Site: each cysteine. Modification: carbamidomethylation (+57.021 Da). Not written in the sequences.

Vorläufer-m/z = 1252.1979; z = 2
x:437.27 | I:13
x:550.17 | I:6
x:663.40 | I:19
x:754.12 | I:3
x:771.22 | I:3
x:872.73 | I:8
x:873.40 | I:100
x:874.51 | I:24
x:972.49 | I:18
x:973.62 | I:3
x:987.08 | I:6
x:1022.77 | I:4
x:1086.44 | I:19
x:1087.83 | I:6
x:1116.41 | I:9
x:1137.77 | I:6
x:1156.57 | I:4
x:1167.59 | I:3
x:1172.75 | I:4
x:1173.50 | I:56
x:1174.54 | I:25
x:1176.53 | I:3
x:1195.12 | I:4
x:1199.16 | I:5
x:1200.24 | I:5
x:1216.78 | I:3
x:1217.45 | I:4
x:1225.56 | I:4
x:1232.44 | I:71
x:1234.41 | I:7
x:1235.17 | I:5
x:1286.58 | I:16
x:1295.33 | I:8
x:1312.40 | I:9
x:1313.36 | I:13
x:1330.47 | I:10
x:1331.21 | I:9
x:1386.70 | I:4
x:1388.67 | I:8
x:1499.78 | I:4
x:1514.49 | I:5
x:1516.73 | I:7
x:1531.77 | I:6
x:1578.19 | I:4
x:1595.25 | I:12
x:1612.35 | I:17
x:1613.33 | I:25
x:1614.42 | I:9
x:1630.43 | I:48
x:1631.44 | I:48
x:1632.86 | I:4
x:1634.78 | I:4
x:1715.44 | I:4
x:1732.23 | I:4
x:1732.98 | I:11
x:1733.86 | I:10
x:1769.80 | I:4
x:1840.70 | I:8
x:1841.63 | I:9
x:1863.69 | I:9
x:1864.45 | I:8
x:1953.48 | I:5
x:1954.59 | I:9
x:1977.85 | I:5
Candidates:
1. VELNALMTDETISNVPILILGNK[Label:13C(6)] (confidence 99%)
PTMs: a heavy SILAC label on K23; Molecular formula: C104[13C]6H189N27O36S; Calculated monoisotopic mass: 2502.3711 Da; Explained intensity: 64%; Bonds covered: 12 of 22; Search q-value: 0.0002; Protein match: Small COPII coat GTPase SAR1A (Sar1a, P36536); Protein positions: 113-135; Measured neutral mass: 2502.381 Da; Order not fixed by the main ion series: V1-L6, T8-D9, P16-I17, L20-K23
Fragment matches: y4 at 437.27; y5 at 550.17; y6 at 663.40; y8 at 873.40; y9 at 972.49; y10 at 1086.44; y11 at 1173.50; y12 at 1286.58; y14 at 1516.73; y16 at 1732.98; y17 at 1863.69; b7 at 771.22; b10 at 1116.41; b11 at 1217.45; b12 at 1330.47; b14 at 1531.77; b15 at 1630.43; b17 at 1840.70; y11-NH3 at 1156.57; y14-NH3 at 1499.78; b7-NH3 at 754.12; b12-H2O at 1312.40; b12-NH3 at 1313.36; b14-NH3 at 1514.49; y8+i at 874.51; y9+i at 973.62; y11+i at 1174.54; b15+i at 1631.44; y16+i at 1733.86; b17+i at 1841.63

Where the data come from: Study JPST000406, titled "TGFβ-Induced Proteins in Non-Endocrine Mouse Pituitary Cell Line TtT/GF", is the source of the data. Sample origin: Mus musculus. The sample: strain: TtT/GF; material: cultured cells; silac mix: vehicle (light) and SB431542 TGFβ receptor I inhibitor (heavy); fraction: fraction 2. The digesting enzyme was trypsin. Tandem mass spectra were obtained on LTQ Orbitrap. Low-resolution MS/MS; allow 0.5 m/z on fragment masses.